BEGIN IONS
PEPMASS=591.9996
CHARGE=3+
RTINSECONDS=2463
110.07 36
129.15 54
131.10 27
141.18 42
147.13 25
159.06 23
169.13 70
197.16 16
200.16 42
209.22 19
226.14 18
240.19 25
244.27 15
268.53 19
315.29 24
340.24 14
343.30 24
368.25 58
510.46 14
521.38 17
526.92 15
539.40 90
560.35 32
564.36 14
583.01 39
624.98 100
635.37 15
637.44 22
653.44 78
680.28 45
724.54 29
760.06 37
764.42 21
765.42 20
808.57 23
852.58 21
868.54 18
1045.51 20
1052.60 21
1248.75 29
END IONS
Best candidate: GTPAAQPVAEAKPVNPVK [very high]
Mods: none
Calculated monoisotopic mass: 1772.9785 Da
Explained intensity: 53%
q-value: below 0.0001
Measured neutral mass: 1772.977 Da
Order not fixed by the main ion series: G1-T2, A5-Q6, P7-V8, A9-E10, A11-K12, P13-N15, P16-V17
Fragment matches: y1-H2O (129.15), a2 (131.10), b2-H2O (141.18), y1 (147.13), b2 (159.06), y3 (343.30), y10^2+ (526.92), y16^3+ (539.40), y12^2+ (624.98), y6-H2O (635.37), y6 (653.44), y14^2+ (724.54), y15^2+ (760.06), y7-NH3 or b16^2+ (764.42), y16^2+ (808.57), y8 (852.58), y10 (1052.60), y12 (1248.75)

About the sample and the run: Source species: Salmonella phage SPN3US. Sample conditions: material: cells; medium: M9CA medium with glucose. Digestion of the proteins employed trypsin. Instrument used: Orbitrap Fusion Lumos. Expect fragment mass errors of up to 0.5 m/z.